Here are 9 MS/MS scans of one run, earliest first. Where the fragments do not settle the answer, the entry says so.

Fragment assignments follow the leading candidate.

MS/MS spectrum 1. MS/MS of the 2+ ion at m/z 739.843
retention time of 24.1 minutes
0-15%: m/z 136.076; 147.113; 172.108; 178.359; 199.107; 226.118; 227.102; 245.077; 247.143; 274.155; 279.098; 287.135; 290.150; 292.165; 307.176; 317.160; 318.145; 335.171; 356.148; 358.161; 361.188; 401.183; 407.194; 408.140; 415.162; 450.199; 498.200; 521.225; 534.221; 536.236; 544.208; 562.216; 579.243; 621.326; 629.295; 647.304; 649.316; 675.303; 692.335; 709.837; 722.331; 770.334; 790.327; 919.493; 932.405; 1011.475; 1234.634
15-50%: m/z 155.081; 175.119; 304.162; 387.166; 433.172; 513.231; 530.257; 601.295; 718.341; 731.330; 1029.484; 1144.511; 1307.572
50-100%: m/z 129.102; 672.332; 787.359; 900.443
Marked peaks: 175.119: y1, 304.162: y2, 530.257: y4, 601.295: y5, 672.332: y6, 787.359: y7, 900.443: y8, 1029.484: y9, 1144.511: y10, 1307.572: y11, 172.108: b1, 335.171: b2, 450.199: b3, 579.243: b4, 287.135: y2-NH3, 513.231: y4-NH3, 770.334: y7-NH3, 1011.475: y9-H2O, 317.160: b2-H2O, 318.145: b2-NH3, 433.172: b3-NH3, 562.216: b4-NH3, 675.303: b5-NH3, 790.327: b6-NH3, 932.405: b8-NH3, 307.176: a2, 731.330: prec-NH3^2+, 199.107: internal PE-CO, 227.102: internal PE, 245.077: internal DE, 279.098: internal YD, 356.148: internal PEE, 358.161: internal DEI, 408.140: internal YDE, 521.225: internal YDEI, 136.076: Y immonium
Putative peptide: (+43.01)-KYDEIDAAPEER (good)
Monoisotopic mass: 1477.6685 Da; Matched intensity: 74%

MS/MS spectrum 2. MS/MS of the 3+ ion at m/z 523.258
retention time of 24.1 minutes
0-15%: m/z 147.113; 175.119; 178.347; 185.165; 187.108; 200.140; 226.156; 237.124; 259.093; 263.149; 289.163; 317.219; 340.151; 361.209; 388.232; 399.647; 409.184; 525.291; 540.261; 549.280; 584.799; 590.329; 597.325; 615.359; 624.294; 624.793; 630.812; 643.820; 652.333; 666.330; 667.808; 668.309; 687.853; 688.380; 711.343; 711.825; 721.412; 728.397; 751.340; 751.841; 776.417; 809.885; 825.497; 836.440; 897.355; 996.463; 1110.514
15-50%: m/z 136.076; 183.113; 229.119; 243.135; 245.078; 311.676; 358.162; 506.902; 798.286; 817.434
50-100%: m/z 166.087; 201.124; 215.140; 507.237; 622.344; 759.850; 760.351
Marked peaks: 166.087: y1, 237.124: y2, 226.156: b2, 597.325: b5, 549.280: b9^2+, 630.812: b10^2+, 666.330: b11^2+, 711.825: y12-NH3^2+, 136.076: Y immonium
Putative peptide: KPEEINKEEYAAF (firm)
Monoisotopic mass: 1566.7566 Da; Matched intensity: 14%

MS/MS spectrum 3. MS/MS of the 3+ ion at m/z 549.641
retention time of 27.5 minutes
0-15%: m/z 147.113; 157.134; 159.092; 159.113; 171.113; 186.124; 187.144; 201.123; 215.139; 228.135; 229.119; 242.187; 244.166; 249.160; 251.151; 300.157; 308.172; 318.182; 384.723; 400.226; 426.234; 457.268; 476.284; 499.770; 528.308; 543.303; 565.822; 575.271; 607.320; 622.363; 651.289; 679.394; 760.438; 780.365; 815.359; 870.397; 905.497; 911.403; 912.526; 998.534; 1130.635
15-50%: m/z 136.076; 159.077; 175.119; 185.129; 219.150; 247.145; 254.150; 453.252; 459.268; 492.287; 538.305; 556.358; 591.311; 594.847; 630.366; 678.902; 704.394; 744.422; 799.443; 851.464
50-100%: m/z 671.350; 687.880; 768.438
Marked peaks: 175.119: y1, 556.358: y5, 768.438: y7, 384.723: y7^2+, 905.497: y8, 453.252: y8^2+, 538.305: y10^2+, 594.847: y11^2+, 630.366: y12^2+, 687.880: y13^2+, 744.422: y14^2+, 159.077: b2, 254.150: b3-H2O, 244.166: a3, 543.303: prec-H2O^3+, 300.157: internal LDA, 308.172: internal GLH
Putative peptide: GTLDAIGLHPDGPVKR picked at isotope +1 (firm)
Monoisotopic mass: 1644.8948 Da; Matched intensity: 38%

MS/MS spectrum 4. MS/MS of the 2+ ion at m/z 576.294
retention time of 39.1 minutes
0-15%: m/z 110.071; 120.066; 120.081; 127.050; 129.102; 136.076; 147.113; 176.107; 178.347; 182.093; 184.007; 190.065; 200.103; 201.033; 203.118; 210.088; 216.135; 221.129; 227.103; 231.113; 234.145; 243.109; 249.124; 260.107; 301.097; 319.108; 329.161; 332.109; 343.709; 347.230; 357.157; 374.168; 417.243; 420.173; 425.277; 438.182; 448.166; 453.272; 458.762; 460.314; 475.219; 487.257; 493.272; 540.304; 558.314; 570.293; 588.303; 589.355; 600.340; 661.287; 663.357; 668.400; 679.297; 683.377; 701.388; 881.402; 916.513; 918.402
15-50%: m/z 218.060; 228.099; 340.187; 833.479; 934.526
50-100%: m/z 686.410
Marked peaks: 147.113: y1, 234.145: y2, 347.230: y3, 460.314: y4, 589.355: y5, 686.410: y6, 343.709: y6^2+, 833.479: y7, 417.243: y7^2+, 934.526: y8, 218.060: b2, 319.108: b3, 129.102: y1-H2O, 216.135: y2-H2O, 668.400: y6-H2O, 916.513: y8-H2O, 458.762: y8-H2O^2+, 301.097: b3-H2O, 448.166: b4-H2O, 190.065: a2, 221.129: internal TF-CO, 227.103: internal PE, 231.113: internal TF-H2O, 249.124: internal TF, 340.187: internal PEI, 453.272: internal PEIL, 475.219: internal TFPE, 487.257: internal FPEI, 540.304: internal PEILS, 120.081: F immonium
Putative peptide: GC(+57.02)TFPEILSK (firm)
Monoisotopic mass: 1150.5692 Da; Matched intensity: 75%

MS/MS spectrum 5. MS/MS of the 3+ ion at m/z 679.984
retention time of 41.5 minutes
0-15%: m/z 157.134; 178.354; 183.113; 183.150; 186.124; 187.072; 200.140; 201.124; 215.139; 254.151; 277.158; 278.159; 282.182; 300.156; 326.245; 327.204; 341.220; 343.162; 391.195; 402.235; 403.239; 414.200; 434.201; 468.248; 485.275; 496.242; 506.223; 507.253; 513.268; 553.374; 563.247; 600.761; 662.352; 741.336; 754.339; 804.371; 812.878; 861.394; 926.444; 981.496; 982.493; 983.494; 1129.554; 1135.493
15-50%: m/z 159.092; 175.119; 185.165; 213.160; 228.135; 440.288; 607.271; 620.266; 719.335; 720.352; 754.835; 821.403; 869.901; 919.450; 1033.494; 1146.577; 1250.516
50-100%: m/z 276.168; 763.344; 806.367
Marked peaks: 175.119: y1, 276.168: y2, 391.195: y3, 506.223: y4, 607.271: y5, 720.352: y6, 821.403: y7, 600.761: y10^2+, 763.344: y13^2+, 812.878: y14^2+, 869.901: y15^2+, 926.444: y16^2+, 187.072: b2, 300.156: b3, 414.200: b4, 513.268: b5, 804.371: y7-NH3, 754.339: y13-H2O^2+, 754.835: y13-NH3^2+, 861.394: y15-NH3^2+, 496.242: b5-NH3, 485.275: a5, 327.204: internal LNV, 343.162: internal DLN
Putative peptide: ADLNVPLDDNQTITDDTR with a sodium ion in place of a proton (+21.982 Da); the site is not settled (good)
Protein: Phosphoglycerate kinase 1, chloroplastic (PGK1, Q9LD57); Protein positions: 99-116; Organism: Arabidopsis thaliana

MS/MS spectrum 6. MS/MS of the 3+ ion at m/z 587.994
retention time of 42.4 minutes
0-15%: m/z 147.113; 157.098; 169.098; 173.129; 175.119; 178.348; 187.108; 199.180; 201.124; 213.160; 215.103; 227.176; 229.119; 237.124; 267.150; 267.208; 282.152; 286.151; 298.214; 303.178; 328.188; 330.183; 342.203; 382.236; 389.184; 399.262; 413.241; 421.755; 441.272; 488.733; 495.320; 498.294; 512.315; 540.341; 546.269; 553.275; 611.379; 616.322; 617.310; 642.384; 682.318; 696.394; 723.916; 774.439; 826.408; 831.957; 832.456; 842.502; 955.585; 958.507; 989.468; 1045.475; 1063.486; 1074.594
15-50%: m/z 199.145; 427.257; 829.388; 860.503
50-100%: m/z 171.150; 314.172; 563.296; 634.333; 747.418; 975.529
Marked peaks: 147.113: y1, 842.502: y7, 421.755: y7^2+, 955.585: y8, 642.384: y12^2+, 723.916: y13^2+, 774.439: y14^2+, 831.957: y15^2+, 215.103: b2, 413.241: y7-NH3^2+, 187.108: a2, 832.456: y15^2+ M+1
Putative peptide: VDTYGTGLIPDKEILK (fair)

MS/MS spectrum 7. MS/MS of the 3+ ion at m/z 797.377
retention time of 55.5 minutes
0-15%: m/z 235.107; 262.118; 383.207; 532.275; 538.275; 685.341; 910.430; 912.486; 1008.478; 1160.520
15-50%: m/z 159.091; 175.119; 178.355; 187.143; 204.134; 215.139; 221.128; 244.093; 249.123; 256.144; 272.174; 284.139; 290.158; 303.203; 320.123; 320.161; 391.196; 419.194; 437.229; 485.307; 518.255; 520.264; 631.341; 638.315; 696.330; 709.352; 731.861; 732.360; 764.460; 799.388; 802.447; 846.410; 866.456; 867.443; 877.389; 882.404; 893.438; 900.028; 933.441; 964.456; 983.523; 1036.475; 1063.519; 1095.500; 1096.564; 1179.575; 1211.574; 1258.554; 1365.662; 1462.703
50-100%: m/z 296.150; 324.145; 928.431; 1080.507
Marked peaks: 204.134: y2, 303.203: y3, 638.315: y6, 709.352: y7, 846.410: y8, 933.441: y9, 1080.507: y10, 1179.575: y11, 1365.662: y12, 1462.703: y13, 731.861: y13^2+, 324.145: b2, 437.229: b3, 538.275: b4, 685.341: b5, 799.388: b6, 928.431: b7, 1211.574: b9, 520.264: b4-H2O, 391.196: b6-H2O^2+, 910.430: b7-H2O, 296.150: a2, 187.143: internal IT-CO, 215.139: internal IT, 221.128: internal TF-CO, 235.107: internal FS, 244.093: internal NE, 249.123: internal TF, 256.144: internal PW-CO, 262.118: internal FN, 284.139: internal PW, 383.207: internal PWV, 159.091: W immonium, 732.360: y13^2+ M+1
Putative peptide: HWITFNEPWVFSHAGYDVGK (good)
Monoisotopic mass: 2389.1280 Da; Matched intensity: 61%

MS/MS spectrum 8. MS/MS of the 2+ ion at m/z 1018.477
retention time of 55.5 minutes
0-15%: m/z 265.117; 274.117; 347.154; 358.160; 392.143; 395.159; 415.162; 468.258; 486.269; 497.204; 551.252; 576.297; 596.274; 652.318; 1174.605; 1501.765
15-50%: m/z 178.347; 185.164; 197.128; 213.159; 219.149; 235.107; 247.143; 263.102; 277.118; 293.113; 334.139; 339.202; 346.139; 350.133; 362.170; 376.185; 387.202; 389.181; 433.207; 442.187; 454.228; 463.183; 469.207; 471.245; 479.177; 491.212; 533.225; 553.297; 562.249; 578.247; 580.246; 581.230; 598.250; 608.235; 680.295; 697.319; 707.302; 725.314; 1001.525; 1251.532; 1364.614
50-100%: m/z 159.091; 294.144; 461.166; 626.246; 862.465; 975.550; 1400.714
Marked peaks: 576.297: y5, 1251.532: y12, 1364.614: y13, 213.159: b2, 486.269: b4, 468.258: b4-H2O, 185.164: a2, 159.091: W immonium
Putative peptide: VLWSWIGESDSEASDVQK (fair)

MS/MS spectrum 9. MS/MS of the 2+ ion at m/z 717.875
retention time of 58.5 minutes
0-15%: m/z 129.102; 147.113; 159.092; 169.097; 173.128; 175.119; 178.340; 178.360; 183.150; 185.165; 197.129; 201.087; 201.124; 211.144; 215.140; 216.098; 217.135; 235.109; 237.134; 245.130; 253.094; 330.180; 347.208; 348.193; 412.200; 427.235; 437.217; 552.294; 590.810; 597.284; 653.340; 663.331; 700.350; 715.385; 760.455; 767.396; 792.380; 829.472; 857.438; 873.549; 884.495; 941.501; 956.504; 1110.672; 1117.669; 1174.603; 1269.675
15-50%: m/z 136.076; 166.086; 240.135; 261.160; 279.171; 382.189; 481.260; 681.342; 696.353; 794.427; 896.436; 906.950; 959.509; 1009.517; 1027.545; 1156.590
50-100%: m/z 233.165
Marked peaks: 166.086: y1, 279.171: y2, 715.385: y6, 959.509: y8, 1174.603: y10, 261.160: b2, 348.193: b3, 857.438: b7, 956.504: b8, 1027.545: b9, 1156.590: b10, 1269.675: b11, 941.501: y8-H2O, 330.180: b3-H2O, 233.165: a2, 173.128: internal LS-CO, 201.087: internal AE, 201.124: internal LS, 216.098: internal SQ, 217.135: internal PF-CO, 237.134: internal HV, 245.130: internal PF, 382.189: internal PFH, 437.217: internal HVAE, 481.260: internal PFHV, 552.294: internal PFHVA, 681.342: internal PFHVAE
Putative peptide: FLSQPFHVAEIF (firm)
Monoisotopic mass: 1433.7343 Da; Matched intensity: 56%

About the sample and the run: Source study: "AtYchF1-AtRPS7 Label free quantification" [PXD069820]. The sample material stems from Arabidopsis thaliana. Peptides were generated by digestion with trypsin. Instrument used: Orbitrap Fusion Lumos. Fragmentation used: HCD.